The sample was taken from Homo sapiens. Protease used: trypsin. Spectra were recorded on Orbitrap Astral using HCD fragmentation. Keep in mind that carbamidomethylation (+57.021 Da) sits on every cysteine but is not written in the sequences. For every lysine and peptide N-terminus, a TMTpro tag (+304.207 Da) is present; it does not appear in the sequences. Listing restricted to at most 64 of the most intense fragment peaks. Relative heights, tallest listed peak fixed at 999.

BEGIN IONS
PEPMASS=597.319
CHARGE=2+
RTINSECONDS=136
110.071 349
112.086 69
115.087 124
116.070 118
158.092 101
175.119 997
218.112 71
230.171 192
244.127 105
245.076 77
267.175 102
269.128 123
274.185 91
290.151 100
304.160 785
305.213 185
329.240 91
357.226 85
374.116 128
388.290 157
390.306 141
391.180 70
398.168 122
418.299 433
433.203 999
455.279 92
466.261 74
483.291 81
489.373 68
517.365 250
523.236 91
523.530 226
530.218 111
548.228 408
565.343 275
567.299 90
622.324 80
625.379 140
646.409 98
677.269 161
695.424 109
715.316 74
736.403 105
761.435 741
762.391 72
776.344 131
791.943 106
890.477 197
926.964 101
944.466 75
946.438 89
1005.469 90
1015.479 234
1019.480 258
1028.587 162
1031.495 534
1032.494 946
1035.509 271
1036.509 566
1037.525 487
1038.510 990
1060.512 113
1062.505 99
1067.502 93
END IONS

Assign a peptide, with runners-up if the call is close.
LVEDEER
Posterior probability: 99%
Lower-ranked matches: none found

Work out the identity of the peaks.
112.086 is imm. R-NH3; 158.092 is y(1)-NH3; 175.119 is y(1); 304.160 is y(2); 305.213 is intact tag; 374.116 is int EDE; 390.306 is a(1); 418.299 is b(1); 433.203 is y(3); 489.373 is a(2); 517.365 is b(2); 530.218 is y(4)-H2O; 548.228 is y(4); 646.409 is b(3); 677.269 is y(5); 761.435 is b(4); 776.344 is y(6); 890.477 is b(5)

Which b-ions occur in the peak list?
b1, b2, b3, b4 and b5.

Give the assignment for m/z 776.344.
The ion observed at m/z 776.344 is y(6). It represents the last 6 residues (VEDEER), charge 1+.

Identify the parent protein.
Cytoplasmic dynein 1 heavy chain 1 (DYNC1H1, Q14204), residues 2837 to 2843.

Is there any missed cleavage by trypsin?
No, none.